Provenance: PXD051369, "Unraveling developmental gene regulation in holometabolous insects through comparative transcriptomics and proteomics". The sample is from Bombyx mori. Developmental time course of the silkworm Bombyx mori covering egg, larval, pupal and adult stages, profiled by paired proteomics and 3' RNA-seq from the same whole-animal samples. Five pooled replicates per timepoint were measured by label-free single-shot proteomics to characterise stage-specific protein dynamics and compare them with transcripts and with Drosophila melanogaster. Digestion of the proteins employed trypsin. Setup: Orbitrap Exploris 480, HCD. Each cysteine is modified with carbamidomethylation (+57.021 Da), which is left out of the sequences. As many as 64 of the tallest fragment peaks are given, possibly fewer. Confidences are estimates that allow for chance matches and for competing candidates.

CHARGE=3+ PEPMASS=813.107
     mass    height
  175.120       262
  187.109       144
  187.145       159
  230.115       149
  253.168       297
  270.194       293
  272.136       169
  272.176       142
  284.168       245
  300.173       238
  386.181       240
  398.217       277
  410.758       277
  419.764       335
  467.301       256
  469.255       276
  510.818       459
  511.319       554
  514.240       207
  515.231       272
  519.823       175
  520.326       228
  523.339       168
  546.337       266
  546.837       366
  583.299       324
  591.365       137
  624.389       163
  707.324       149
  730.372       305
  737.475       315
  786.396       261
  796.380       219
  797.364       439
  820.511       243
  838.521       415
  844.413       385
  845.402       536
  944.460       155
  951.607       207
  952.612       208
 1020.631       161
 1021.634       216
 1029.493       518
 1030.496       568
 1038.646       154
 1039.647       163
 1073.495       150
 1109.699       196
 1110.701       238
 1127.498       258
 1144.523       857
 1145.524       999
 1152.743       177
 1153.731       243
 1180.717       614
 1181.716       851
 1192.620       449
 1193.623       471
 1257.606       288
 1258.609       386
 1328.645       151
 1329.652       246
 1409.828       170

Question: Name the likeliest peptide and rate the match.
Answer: LRPGVTLTLSAAIDGQNFNAGGHK
Conf.: 0.99

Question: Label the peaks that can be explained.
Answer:
175.120: b3-H2O^2
230.115: int SAA
253.168: b2-NH3
270.194: b2
398.217: y4
410.758: b8-H2O^2
419.764: b8^2
467.301: b9-H2O^2
469.255: y5
510.818: b10-H2O^2
511.319: b10-H2O^2 13C
519.823: b10^2
523.339: b5
546.337: b11-H2O^2
583.299: y6
624.389: b6
730.372: y7
737.475: b7
820.511: b8-H2O
838.521: b8
844.413: y8
951.607: b9
952.612: b9 13C
1020.631: b10-H2O
1029.493: y10
1030.496: y10 13C
1038.646: b10
1039.647: b10 13C
1127.498: y11-NH3
1144.523: y11
1145.524: y11 13C
1180.717: b12
1181.716: b12 13C
1257.606: y12
1258.609: y12 13C
1328.645: y13

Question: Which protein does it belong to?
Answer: Voltage-dependent anion-selective channel protein 3 (101739703, A0A8R2APP9), residues 334 to 357.

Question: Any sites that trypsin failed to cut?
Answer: No missed sites.

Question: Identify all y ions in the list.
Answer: y4, y5, y6, y7, y8, y10, y11, y12 and y13.